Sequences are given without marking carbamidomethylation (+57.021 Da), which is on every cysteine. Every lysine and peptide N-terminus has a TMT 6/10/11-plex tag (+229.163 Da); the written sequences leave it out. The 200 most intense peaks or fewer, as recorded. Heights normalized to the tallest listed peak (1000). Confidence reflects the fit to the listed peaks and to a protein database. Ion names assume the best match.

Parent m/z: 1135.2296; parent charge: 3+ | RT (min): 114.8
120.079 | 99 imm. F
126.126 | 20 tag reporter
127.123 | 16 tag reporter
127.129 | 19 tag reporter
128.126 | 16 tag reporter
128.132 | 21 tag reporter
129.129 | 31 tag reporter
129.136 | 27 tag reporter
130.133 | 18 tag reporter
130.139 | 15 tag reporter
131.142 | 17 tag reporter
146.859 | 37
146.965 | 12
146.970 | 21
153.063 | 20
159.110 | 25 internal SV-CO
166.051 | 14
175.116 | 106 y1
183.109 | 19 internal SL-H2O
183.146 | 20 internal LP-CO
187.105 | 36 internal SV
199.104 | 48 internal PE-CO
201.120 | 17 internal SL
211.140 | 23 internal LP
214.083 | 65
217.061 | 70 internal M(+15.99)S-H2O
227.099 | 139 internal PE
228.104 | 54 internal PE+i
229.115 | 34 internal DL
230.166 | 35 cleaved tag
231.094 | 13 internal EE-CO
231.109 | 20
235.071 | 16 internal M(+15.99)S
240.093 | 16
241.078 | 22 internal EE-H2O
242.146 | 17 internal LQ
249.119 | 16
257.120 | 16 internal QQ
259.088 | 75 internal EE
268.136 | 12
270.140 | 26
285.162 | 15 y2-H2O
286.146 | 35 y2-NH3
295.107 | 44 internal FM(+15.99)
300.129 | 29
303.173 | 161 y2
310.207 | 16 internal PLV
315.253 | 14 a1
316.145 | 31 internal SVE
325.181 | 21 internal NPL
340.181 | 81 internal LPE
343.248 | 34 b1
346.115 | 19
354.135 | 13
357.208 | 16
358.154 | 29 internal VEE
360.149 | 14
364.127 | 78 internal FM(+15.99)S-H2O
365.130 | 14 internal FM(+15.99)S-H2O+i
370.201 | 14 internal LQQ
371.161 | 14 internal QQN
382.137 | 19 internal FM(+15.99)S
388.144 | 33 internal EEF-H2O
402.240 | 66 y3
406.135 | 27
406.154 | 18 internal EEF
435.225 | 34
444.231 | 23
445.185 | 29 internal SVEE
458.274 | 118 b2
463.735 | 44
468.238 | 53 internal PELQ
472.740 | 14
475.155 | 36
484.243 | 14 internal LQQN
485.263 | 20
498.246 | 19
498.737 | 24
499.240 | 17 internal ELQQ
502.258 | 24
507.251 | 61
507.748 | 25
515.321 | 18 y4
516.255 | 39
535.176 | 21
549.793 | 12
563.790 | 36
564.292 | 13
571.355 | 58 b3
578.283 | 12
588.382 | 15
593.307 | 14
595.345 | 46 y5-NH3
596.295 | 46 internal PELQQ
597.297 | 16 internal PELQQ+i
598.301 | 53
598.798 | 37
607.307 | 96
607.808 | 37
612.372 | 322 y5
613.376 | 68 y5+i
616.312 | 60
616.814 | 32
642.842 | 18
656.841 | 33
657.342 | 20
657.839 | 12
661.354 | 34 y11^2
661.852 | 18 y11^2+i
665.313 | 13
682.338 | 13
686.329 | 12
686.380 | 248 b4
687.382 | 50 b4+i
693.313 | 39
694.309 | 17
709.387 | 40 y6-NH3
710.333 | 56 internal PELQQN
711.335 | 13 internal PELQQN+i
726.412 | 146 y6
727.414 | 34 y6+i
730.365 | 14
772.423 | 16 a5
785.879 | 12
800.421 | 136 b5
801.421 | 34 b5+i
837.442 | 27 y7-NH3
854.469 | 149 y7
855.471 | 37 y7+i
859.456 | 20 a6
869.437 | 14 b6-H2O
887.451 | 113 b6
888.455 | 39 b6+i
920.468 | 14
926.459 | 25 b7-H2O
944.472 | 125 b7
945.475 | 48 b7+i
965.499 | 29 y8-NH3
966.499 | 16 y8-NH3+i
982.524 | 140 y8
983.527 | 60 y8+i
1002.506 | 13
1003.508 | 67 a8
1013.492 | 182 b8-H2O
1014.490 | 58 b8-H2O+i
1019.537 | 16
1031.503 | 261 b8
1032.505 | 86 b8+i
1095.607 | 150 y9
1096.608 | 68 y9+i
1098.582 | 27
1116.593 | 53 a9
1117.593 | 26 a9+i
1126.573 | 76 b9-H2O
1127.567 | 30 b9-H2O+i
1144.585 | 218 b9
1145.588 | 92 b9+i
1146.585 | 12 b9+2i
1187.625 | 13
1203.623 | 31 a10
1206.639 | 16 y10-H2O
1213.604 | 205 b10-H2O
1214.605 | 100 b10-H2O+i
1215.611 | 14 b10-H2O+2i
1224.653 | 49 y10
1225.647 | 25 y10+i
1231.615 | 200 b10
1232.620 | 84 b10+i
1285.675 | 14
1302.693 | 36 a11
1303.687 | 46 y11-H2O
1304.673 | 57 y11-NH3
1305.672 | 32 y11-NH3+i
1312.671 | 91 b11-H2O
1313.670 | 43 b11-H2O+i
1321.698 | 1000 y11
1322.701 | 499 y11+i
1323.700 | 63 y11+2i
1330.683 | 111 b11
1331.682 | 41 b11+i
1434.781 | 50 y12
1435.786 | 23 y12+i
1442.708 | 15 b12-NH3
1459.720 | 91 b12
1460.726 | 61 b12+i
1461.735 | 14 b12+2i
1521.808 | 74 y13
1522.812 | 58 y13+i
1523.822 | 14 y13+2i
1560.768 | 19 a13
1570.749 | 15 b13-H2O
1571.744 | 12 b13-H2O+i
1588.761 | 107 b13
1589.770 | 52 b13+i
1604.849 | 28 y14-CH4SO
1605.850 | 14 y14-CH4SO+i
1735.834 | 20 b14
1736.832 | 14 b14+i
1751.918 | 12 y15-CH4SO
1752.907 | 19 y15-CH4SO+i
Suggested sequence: LDLDNSGSLSVEEFM(+15.99)SLPELQQNPLVQR 99%
Formula: C144[13C]4H240N37[15N]O51S
Monoisotopic mass: 3402.7180 Da
Error: -15.0 ppm
Matched intensity: 86%
Backbone bonds with an ion: 27 of 27
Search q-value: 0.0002
Taxon: Mus musculus
Observed mass: 3402.667 Da
Order not fixed by the main ion series: none

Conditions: Sample origin: Mus musculus. Experimental condition: run type: fraction series; material: striatum; mixed conditions: vehicle + L-dopa and sitagliptin + L-dopa; fraction: fraction 03. Digestion enzyme: trypsin. Which instrument and fragmentation? Orbitrap Exploris 240 and HCD.